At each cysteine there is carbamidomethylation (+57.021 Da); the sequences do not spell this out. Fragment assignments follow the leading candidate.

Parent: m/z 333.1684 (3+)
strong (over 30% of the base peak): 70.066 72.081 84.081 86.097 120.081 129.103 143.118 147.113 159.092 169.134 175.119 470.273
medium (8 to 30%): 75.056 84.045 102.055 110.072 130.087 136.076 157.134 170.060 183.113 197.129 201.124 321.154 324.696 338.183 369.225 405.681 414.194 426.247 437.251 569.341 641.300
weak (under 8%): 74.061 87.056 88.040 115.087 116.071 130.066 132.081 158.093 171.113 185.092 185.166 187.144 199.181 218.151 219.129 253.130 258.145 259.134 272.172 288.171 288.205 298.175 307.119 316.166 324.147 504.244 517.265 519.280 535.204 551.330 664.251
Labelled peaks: y_1 147.11 | y_1++ 74.06 | y_4 504.24 | y_5 641.30 | y_5++ 321.15 | y_6++ 414.19 | b_2 171.11 | y_1-H2O 129.10 | y_1-NH3 130.09 | y_2-H2O 258.15 | y_6-NH3++ 405.68 | a_2 143.12 | imm(E-H2O) 84.05 | imm(K-NH3) 84.08 | imm(L/I) 86.10 | imm(N) 87.06 | imm(E) 102.06 | imm(H) 110.07 | imm(W) 159.09
Hits:
  GIWHNNEK | high
Elemental formula: C44H64N14O13 | Calculated mass: 996.4777 Da | Precursor error: +5.6 ppm | Matched intensity: 42% | Bonds covered: 4 of 7 | From protein: Creatine kinase U-type, mitochondrial (Ckmt1, P30275) | Position in protein: 250-257 | Measured neutral mass: 996.483 Da

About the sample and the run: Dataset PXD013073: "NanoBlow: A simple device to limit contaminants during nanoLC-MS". Biological source: Mus musculus. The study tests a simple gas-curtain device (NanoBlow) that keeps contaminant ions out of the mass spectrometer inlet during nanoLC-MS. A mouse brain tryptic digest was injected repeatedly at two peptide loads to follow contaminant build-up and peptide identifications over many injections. Proteolytic enzyme: trypsin. Recorded with HCD fragmentation (instrument: Q Exactive).